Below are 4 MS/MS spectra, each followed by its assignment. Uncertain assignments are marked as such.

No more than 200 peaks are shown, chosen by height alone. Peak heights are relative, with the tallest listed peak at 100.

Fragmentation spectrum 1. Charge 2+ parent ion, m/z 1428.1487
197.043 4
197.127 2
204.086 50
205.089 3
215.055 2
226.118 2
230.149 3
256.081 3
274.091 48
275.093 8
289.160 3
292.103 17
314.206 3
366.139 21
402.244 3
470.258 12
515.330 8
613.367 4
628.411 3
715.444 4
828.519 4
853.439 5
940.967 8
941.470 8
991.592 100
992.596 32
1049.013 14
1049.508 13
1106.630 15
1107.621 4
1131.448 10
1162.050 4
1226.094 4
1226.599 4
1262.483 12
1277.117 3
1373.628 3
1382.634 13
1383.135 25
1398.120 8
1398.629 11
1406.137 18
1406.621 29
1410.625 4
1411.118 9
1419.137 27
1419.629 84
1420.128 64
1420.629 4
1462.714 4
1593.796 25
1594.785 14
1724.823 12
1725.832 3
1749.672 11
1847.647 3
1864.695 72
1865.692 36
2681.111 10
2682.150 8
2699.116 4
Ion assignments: 230.149 [internal TK], 289.160 [y2], 314.206 [internal LSL], 402.244 [y3], 515.330 [y4], 628.411 [y5], 715.444 [y6], 828.519 [y7], 940.967 [y15++], 941.470 [y15++ isotope], 991.592 [y8], 992.596 [y8 isotope], 1049.013 [y17++], 1049.508 [y17++ isotope], 1106.630 [y9], 1131.448 [b9], 1162.050 [y19++], 1226.094 [y20++], 1226.599 [y20++ isotope], 1262.483 [b10], 1419.137 [parent-H2O++], 1419.629 [parent-NH3++], 1420.128 [parent-NH3++ isotope], 1420.629 [parent-NH3++ 2nd isotope], 1593.796 [y13], 1724.823 [y14], 1725.832 [y14 isotope], 1749.672 [b14], 1847.647 [b15-NH3], 1864.695 [b15], 1865.692 [b15 isotope], 2681.111 [b22]
Ranking:
  C(+39.99)C(+57.02)TKPESERMPC(+57.02)TEDYLSLILNR (confidence 75%)

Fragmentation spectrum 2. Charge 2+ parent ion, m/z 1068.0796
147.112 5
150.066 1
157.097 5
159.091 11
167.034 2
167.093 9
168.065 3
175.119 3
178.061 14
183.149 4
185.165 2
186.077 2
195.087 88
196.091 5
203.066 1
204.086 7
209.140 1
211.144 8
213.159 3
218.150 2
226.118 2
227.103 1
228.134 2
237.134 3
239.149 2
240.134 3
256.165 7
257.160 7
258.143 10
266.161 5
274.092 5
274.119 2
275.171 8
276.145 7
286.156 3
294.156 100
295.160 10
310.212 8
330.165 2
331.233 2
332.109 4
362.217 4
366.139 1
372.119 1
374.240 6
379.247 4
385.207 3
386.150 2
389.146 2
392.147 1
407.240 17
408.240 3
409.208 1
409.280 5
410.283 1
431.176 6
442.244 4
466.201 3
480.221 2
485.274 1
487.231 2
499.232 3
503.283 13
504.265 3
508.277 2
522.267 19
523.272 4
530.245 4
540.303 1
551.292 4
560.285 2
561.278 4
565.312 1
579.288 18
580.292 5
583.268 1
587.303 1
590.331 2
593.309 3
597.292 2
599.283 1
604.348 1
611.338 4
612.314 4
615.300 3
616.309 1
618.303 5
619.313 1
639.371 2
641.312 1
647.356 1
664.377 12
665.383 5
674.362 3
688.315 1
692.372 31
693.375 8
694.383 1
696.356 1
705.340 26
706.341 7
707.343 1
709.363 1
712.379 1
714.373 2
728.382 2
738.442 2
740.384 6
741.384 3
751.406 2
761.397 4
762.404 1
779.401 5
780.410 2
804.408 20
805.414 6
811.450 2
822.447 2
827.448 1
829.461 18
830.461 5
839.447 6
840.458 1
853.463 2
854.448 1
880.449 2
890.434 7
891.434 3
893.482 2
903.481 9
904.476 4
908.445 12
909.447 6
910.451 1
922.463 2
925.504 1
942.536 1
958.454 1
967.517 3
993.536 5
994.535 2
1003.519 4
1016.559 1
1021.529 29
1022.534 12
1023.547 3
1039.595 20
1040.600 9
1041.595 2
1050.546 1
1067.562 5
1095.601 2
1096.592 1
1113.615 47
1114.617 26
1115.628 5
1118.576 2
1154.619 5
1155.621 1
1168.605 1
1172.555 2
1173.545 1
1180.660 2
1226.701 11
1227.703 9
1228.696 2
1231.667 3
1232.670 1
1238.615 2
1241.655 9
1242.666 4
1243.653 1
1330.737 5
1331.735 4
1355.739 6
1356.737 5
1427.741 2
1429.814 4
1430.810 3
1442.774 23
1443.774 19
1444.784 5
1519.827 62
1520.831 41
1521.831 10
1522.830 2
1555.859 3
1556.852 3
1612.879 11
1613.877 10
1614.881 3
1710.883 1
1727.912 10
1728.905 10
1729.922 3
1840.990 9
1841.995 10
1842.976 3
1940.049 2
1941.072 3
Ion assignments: 147.112 [y1], 167.093 [a2], 183.149 [internal LP-CO], 185.165 [internal VI-CO], 195.087 [b2], 196.091 [b2 isotope], 203.066 [internal SD], 209.140 [internal HV-CO], 211.144 [internal LP], 213.159 [internal VI], 228.134 [internal VQ], 237.134 [internal HV], 257.160 [y2-H2O], 258.143 [y2-NH3], 266.161 [a3], 275.171 [y2], 276.145 [b3-H2O], 294.156 [b3], 295.160 [b3 isotope], 310.212 [internal PLV], 330.165 [internal ISE], 332.109 [internal SDE], 374.240 [y3], 379.247 [a4], 385.207 [internal VIDG], 407.240 [b4], 408.240 [b4 isotope], 409.280 [internal PLVV], 410.283 [internal PLVV isotope], 431.176 [internal VSDE], 485.274 [y4-H2O], 503.283 [y4], 522.267 [b5], 523.272 [b5 isotope], 551.292 [a6], 561.278 [b6-H2O], 579.288 [b6], 580.292 [b6 isotope], 611.338 [internal PLVVSD], 618.303 [y5], 664.377 [a7], 665.383 [a7 isotope], 674.362 [b7-H2O], 688.315 [y6-NH3], 692.372 [b7], 693.375 [b7 isotope], 694.383 [b7 2nd isotope], 705.340 [y6], 706.341 [y6 isotope], 707.343 [y6 2nd isotope], 751.406 [a8], 761.397 [b8-H2O], 762.404 [b8-H2O isotope], 779.401 [b8], 780.410 [b8 isotope], 804.408 [y7], 805.414 [y7 isotope], 880.449 [a9], 890.434 [b9-H2O], 891.434 [b9-H2O isotope], 903.481 [y8], 904.476 [y8 isotope], 908.445 [b9], 909.447 [b9 isotope], 910.451 [b9 2nd isotope], 993.536 [a10], 994.535 [a10 isotope], 1003.519 [b10-H2O], 1016.559 [y9], 1021.529 [b10], 1022.534 [b10 isotope], 1095.601 [y10-H2O], 1113.615 [y10], 1114.617 [y10 isotope], 1115.628 [y10 2nd isotope], 1118.576 [b11], 1226.701 [y11], 1227.703 [y11 isotope], 1228.696 [y11 2nd isotope], 1231.667 [b12], 1232.670 [b12 isotope], 1330.737 [b13], 1331.735 [b13 isotope], 1355.739 [y12], 1356.737 [y12 isotope], 1429.814 [b14], 1430.810 [b14 isotope], 1442.774 [y13], 1443.774 [y13 isotope], 1444.784 [y13 2nd isotope], 1555.859 [y14], 1556.852 [y14 isotope], 1612.879 [y15], 1613.877 [y15 isotope], 1614.881 [y15 2nd isotope], 1710.883 [y16-NH3], 1727.912 [y16], 1728.905 [y16 isotope], 1729.922 [y16 2nd isotope], 1840.990 [y17], 1841.995 [y17 isotope], 1940.049 [y18]
Ranking:
  GHVIDGISELPLVVSDEVQK via the M+1 peak (confidence 99%)
Share of listed intensity explained: 69%; Protein: AAEL009994-PA (AaeL_AAEL009994, Q16U76); Organism: Aedes aegypti

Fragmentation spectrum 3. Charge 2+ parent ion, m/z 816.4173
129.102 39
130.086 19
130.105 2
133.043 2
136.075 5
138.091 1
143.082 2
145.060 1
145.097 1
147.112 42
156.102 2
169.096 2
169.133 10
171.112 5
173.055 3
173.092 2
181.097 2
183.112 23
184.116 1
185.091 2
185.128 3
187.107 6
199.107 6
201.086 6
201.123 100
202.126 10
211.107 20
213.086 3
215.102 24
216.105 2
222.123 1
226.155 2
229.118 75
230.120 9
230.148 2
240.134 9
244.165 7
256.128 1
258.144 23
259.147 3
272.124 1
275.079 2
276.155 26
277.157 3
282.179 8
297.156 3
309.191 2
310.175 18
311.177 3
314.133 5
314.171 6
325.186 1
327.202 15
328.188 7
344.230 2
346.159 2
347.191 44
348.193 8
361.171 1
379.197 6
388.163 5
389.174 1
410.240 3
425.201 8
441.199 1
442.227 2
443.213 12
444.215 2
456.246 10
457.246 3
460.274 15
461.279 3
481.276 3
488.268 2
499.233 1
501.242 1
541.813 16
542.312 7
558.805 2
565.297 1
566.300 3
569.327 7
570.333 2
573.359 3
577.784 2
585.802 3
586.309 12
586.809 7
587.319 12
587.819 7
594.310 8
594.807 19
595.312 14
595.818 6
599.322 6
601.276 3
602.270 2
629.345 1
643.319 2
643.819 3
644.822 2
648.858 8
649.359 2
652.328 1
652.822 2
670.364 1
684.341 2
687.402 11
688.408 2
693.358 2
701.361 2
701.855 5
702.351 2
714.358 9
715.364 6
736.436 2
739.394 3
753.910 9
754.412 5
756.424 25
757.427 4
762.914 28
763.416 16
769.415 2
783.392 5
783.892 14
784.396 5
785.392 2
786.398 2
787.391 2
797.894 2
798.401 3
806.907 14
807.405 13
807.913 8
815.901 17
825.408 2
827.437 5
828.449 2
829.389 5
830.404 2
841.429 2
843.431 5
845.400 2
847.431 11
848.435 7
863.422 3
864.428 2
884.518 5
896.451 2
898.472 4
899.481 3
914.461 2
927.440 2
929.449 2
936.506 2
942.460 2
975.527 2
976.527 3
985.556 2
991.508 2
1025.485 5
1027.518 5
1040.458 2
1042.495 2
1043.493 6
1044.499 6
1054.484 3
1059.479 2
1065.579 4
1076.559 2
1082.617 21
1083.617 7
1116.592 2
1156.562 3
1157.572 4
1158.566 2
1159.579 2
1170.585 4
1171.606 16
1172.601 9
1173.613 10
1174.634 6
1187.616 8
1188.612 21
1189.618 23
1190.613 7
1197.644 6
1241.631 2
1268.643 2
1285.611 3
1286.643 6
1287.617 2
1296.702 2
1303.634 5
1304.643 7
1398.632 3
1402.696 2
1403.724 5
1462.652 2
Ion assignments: 129.102 [y1-H2O], 130.086 [y1-NH3], 130.105 [y1-H2O isotope], 133.043 [immonium C(cam)], 147.112 [y1], 173.092 [internal AE-CO], 185.128 [internal LA], 187.107 [internal VD-CO], 201.086 [internal AE], 201.123 [a2], 202.126 [a2 isotope], 211.107 [b2-H2O], 215.102 [internal VD], 216.105 [internal VD isotope], 229.118 [b2], 230.120 [b2 isotope], 230.148 [internal TK], 258.144 [y2-H2O], 259.147 [y2-H2O isotope], 275.079 [internal C(+57.02)N], 276.155 [y2], 277.157 [y2 isotope], 310.175 [b3-H2O], 311.177 [b3-H2O isotope], 314.171 [internal VVD], 328.188 [b3], 347.191 [y3], 348.193 [y3 isotope], 388.163 [internal C(+57.02)NL], 425.201 [b4-H2O], 443.213 [b4], 444.215 [b4 isotope], 460.274 [y4], 461.279 [y4 isotope], 488.268 [y8++], 573.359 [y5], 586.309 [y10-H2O++], 586.809 [y10-H2O++ isotope], 643.319 [b11++], 643.819 [y11-H2O++], 652.822 [y11++], 687.402 [y6], 688.408 [y6 isotope], 693.358 [y12-H2O++], 830.404 [y7-NH3], 847.431 [y7], 848.435 [y7 isotope], 975.527 [y8], 1059.479 [b9], 1171.606 [y10-H2O], 1172.601 [y10-H2O isotope], 1173.613 [y10-H2O 2nd isotope], 1189.618 [y10], 1190.613 [y10 isotope], 1286.643 [y11-H2O], 1287.617 [y11-NH3], 1304.643 [y11], 1403.724 [y12]
Ranking:
  EVVDP(+15.99)TKC(+57.02)NLLAEK (confidence 50%)

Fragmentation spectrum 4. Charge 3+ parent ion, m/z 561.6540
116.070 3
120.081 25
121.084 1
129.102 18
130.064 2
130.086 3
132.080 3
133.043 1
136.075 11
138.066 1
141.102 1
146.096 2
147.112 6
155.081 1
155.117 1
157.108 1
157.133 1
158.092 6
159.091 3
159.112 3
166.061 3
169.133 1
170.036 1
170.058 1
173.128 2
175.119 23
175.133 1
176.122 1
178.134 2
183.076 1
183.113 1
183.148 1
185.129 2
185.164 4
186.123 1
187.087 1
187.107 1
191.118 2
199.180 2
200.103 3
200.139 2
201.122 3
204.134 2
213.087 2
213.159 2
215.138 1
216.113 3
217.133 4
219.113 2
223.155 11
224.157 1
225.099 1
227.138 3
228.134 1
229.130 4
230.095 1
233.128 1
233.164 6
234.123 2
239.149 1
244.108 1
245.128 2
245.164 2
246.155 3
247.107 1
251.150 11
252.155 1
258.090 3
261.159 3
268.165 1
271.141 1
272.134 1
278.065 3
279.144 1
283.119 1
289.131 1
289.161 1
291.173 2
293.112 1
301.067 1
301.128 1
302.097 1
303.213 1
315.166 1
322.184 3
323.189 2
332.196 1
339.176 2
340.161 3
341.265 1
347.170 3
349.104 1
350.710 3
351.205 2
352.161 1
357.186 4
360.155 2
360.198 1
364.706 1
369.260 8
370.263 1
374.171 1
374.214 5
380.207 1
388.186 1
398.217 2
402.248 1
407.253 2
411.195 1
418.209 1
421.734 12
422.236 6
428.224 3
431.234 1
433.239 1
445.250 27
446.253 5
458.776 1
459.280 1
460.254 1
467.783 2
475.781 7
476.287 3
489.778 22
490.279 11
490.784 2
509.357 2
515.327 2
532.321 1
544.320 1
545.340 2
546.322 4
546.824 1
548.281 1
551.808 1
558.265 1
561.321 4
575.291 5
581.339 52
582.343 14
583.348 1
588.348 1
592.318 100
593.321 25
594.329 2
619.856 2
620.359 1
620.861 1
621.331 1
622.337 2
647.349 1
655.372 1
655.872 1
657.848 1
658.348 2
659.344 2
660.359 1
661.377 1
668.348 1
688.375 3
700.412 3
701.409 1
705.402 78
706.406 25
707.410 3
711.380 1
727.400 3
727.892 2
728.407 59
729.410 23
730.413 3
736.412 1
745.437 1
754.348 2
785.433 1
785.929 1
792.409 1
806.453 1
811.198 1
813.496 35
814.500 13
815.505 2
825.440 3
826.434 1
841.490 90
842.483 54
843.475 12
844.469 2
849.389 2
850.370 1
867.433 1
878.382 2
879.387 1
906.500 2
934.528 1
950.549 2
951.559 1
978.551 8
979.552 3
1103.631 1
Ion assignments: 120.081 [immonium F], 121.084 [immonium F isotope], 157.108 [y1-H2O], 158.092 [y1-NH3], 175.119 [y1], 176.122 [y1 isotope], 185.164 [a2], 191.118 [internal FA-CO], 200.103 [internal AQ], 213.087 [internal PD], 213.159 [b2], 219.113 [internal FA], 223.155 [internal IH-CO], 224.157 [internal IH-CO isotope], 229.130 [y2-NH3], 233.164 [internal FI-CO], 246.155 [y2], 251.150 [internal IH], 252.155 [internal IH isotope], 261.159 [internal FI], 271.141 [internal AQA], 291.173 [b5++], 332.196 [internal LFA], 341.265 [a3], 347.170 [internal FAQ], 357.186 [y3-NH3], 360.155 [internal PDF], 364.706 [b6++], 369.260 [b3], 370.263 [b3 isotope], 374.214 [y3], 398.217 [internal FIH], 418.209 [internal FAQA], 421.734 [y7++], 422.236 [y7++ isotope], 428.224 [y4-NH3], 445.250 [y4], 446.253 [y4 isotope], 460.254 [internal LFAQ], 489.778 [b8++], 490.279 [b8++ isotope], 490.784 [b8++ 2nd isotope], 546.322 [b9++], 546.824 [b9++ isotope], 551.808 [y9++], 575.291 [y5-NH3], 581.339 [b5], 582.343 [b5 isotope], 583.348 [b5 2nd isotope], 592.318 [y5], 593.321 [y5 isotope], 594.329 [y5 2nd isotope], 619.856 [b10++], 620.359 [b10++ isotope], 620.861 [b10++ 2nd isotope], 655.372 [b11++], 655.872 [b11++ isotope], 657.848 [y11++], 688.375 [y6-NH3], 700.412 [a6], 701.409 [a6 isotope], 705.402 [y6], 706.406 [y6 isotope], 707.410 [y6 2nd isotope], 711.380 [b6-NH3], 728.407 [b6], 729.410 [b6 isotope], 730.413 [b6 2nd isotope], 785.433 [y13++], 785.929 [y13++ isotope], 813.496 [a7], 814.500 [a7 isotope], 815.505 [a7 2nd isotope], 825.440 [y7-NH3], 841.490 [b7], 950.549 [a8], 951.559 [a8 isotope], 978.551 [b8], 979.552 [b8 isotope]
Ranking:
  IVRPDFIHLFAQAR (confidence 75%)

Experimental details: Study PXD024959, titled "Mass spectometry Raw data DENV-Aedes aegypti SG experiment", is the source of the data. Species in the dataset: Aedes aegypti and Dengue virus. Proteins were cut into peptides with trypsin.